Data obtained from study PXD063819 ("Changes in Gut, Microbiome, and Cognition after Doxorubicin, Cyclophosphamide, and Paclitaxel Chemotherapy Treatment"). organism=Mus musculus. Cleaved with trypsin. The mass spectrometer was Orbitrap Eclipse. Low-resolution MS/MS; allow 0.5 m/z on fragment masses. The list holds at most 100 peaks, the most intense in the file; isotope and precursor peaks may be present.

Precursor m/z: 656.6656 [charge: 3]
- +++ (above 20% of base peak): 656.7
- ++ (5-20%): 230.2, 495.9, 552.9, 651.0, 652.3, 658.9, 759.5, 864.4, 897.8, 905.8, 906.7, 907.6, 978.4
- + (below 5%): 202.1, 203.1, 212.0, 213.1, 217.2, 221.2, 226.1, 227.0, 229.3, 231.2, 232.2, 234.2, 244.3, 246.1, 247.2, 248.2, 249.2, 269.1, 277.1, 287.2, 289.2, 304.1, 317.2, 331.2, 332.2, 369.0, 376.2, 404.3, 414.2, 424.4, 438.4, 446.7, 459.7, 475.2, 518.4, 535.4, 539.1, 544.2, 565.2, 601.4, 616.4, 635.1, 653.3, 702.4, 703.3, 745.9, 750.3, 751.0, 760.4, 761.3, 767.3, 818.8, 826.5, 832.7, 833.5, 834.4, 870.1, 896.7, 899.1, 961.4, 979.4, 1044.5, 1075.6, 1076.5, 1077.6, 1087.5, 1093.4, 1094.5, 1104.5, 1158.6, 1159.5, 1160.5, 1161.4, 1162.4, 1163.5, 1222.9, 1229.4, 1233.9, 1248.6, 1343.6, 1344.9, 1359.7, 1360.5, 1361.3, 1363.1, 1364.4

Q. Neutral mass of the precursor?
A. 1966.975 Da; that is (m/z − 1.00728) times 3.

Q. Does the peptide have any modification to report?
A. Yes: a TMT 6/10/11-plex tag on the N-terminus and a TMT 6/10/11-plex tag on K4.

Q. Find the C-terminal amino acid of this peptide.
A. Arginine, written R.

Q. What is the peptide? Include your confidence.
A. [+229.1629]-SSNK[+229.1629]DNPDSNFER
Est. probability: 99%
Other contenders: none found

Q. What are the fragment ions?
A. 304.1 [y2]; 565.2 [y4]; 652.3 [y5]; 767.3 [y6]; 864.4 [y7]; 978.4 [y8]; 1093.4 [y9]; 826.5 [y12^2]; 317.2 [b1]; 404.3 [b2]; 518.4 [b3]; 438.4 [b4^2]; 495.9 [b5^2]; 1104.5 [b6]; 552.9 [b6^2]; 601.4 [b7^2]; 658.9 [b8^2]; 702.4 [b9^2]; 759.5 [b10^2]; 832.7 [b11^2]; 897.8 [b12^2]; 287.2 [y2-NH3]; 289.2 [a1]; 651.0 [prec-H2O^3]; 653.3 [y5+i]; 979.4 [y8+i]; 1094.5 [y9+i]

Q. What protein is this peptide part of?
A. Integrin alpha-8 (Itga8, A2ARA8), residues 763 to 775.

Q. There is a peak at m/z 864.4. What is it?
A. The ion y7 gives the peak at m/z 864.4; it corresponds to the last 7 residues (PDSNFER), charge 1+.